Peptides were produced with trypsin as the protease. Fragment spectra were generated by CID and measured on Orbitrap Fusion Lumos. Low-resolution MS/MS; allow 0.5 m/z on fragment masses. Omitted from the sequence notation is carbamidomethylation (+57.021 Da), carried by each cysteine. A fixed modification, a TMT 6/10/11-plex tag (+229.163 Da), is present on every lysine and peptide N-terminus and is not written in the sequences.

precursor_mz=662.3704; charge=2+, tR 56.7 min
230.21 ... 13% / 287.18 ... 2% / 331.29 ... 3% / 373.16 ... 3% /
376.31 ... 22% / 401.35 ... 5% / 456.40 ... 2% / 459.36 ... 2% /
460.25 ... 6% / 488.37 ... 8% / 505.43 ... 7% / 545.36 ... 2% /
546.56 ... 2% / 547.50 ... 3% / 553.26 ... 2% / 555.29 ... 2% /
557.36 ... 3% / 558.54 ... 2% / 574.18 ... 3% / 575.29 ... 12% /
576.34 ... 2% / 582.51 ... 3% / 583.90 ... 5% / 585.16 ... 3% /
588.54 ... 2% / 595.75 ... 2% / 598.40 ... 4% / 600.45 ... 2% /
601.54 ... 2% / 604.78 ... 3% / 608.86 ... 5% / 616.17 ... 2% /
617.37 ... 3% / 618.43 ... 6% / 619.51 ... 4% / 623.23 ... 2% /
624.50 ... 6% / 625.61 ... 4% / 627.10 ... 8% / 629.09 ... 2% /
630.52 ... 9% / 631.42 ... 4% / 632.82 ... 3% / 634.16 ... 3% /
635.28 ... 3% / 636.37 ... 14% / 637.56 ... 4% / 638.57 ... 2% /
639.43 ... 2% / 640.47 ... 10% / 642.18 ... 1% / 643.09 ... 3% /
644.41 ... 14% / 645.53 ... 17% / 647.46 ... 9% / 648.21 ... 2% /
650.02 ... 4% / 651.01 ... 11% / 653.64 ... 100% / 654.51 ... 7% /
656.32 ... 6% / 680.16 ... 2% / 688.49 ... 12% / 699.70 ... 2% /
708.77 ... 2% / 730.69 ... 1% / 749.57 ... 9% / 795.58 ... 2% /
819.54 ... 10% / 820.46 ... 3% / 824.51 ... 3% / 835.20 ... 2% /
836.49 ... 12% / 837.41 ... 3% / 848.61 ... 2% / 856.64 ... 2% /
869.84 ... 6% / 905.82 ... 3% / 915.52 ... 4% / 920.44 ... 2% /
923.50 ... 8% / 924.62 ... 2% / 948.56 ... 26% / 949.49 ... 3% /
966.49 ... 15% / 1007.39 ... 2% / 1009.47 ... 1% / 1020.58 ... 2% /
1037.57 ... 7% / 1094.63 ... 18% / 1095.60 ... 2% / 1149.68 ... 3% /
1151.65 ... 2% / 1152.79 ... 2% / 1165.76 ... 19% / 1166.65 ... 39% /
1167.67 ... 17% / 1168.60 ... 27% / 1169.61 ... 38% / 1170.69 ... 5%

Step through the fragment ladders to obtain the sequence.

For the precursor at m/z 662.3704 in charge state 2+, the neutral mass is 1322.726 Da.

y ladder, read from the C-terminal end, beginning with water plus a proton (19.018):
y1 376.31: +357.29 = K(+229.16)
y2 505.43: +129.12 = E
y3 636.37: +130.94 = M
y4 749.57: +113.20 = L/I
y5 836.49: +86.92 = S
y6 923.50: +87.01 = S
y7 1037.57: +114.07 = N
Delta (MH+ - last y): 286.16 = G with the terminal +229.16

The b ladder begins at 1.007 (a proton) and is read from the N-terminus:
b2 401.35: +400.34 = possibly G + N, after taking off the terminal +229.16 (order not shown)
b4 575.29: +173.94 = maybe S + S
b5 688.49: +113.20 = L/I
b6 819.54: +131.05 = M
b7 948.56: +129.02 = E
From the last b ion to the whole peptide (MH+ - H2O): 357.16 = K(+229.16)

The spectrum is assigned to GNSSLMEK, calculated mass 1322.727 Da. The mass differences alone cannot distinguish L from I.

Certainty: almost certain, 99%
Assigned peaks:
376.31,y1
401.35,b2
460.25,a3
505.43,y2
557.36,b4-18
575.29,b4
576.34,b4 13C
618.43,y3-18
636.37,y3
637.56,y3 13C
653.64,precursor-18^2+
688.49,b5
749.57,y4
819.54,b6
820.46,b6 13C
836.49,y5
837.41,y5 13C
923.50,y6
924.62,y6 13C
948.56,b7
949.49,b7 13C
1020.58,y7-17
1037.57,y7